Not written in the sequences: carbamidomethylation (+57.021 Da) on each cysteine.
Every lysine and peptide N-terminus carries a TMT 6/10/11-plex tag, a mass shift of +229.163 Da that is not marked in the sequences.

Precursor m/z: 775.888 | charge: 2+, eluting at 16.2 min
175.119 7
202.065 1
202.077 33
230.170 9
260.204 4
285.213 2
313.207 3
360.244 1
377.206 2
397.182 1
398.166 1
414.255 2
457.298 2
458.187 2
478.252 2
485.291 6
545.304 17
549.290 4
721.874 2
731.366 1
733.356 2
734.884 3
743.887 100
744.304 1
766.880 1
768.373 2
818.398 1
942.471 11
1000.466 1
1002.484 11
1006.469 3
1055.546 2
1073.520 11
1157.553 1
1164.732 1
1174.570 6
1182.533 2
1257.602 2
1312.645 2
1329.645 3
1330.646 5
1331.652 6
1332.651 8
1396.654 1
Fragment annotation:
175.119: y1
230.170: tag ion
377.206: b1
414.255: b2-CH4SO
458.187: PSSAD internal
478.252: b2
485.291: b3-CH4SO
545.304: y4
549.290: b3
731.366: y6
743.887: p-CH4SO^2
766.880: p-H2O^2
818.398: y7
942.471: b8-CH4SO
1002.484: y9
1006.469: b8
1073.520: y10
1174.570: y11
Best match: M[+15.9949]TAPSSADLQER
Confidence in the match: confident, 99%
Mods: oxidation on M1
Formula: C60[13C]4H108N17[15N]O24S
Theoretical neutral mass: 1549.7609 Da
Bond coverage: 7 of 11
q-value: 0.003
Specificity: one end was not made by the enzyme
Order not fixed by the main ion series: P4-S5, A7-D8, L9-E11

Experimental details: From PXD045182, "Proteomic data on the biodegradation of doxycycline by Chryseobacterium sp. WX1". The biological material was derived from Chryseobacterium sp. P567. Sample conditions: strain: WX1; material: cells; time: 24 h; medium: doxycycline degradation medium. Enzyme used for proteolysis: trypsin. Tandem mass spectra were obtained on Orbitrap Exploris 480 by means of HCD fragmentation.